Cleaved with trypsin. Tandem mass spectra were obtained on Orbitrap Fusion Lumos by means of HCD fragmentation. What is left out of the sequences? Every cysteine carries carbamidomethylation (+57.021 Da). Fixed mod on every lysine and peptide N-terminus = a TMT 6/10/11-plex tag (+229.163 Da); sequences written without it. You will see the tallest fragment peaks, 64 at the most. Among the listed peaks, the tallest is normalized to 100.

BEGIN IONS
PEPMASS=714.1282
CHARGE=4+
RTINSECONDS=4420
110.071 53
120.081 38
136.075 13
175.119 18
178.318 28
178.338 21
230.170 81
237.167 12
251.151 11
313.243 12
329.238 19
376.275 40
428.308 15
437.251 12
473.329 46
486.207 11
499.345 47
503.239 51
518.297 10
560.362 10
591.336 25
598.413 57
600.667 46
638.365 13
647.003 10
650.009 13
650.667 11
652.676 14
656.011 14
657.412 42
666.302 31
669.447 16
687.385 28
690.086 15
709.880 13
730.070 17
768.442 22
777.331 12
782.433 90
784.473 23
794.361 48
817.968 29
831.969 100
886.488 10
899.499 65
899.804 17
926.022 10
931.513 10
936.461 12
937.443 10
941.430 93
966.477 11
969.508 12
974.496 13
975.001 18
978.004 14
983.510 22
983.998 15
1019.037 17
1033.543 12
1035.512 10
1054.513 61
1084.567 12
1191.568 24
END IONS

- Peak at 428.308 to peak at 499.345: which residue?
  The peaks are 71.037 apart, matching alanine (A) with residue mass 71.037.

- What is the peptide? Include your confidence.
  VVAVADDFCKVHLFQYPCAR
Confidence: very high
Runners-up: none close

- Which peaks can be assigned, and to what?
  110.07,Imm-H
120.08,Imm-F
136.08,Imm-Y
175.12,y1
230.17,whole tag
251.15,internal-HL
329.24,b1
428.31,b2
486.21,y4-17
499.35,b3
503.24,y4
518.30,internal-CK
598.41,b4
600.67,b12^3+
638.37,b13^3+
666.30,y5
669.45,b5
687.39,b14^3+
730.07,b15^3+
777.33,y6-17
782.43,b10^2+
784.47,b6
794.36,y6
831.97,b11^2+
899.50,b7
941.43,y7
978.00,y13^2+
1035.51,y14^2+
1054.51,y8
1191.57,y9

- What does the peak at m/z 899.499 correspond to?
  m/z 899.499, ion b7, the first 7 residues (VVAVADD), charge 1+.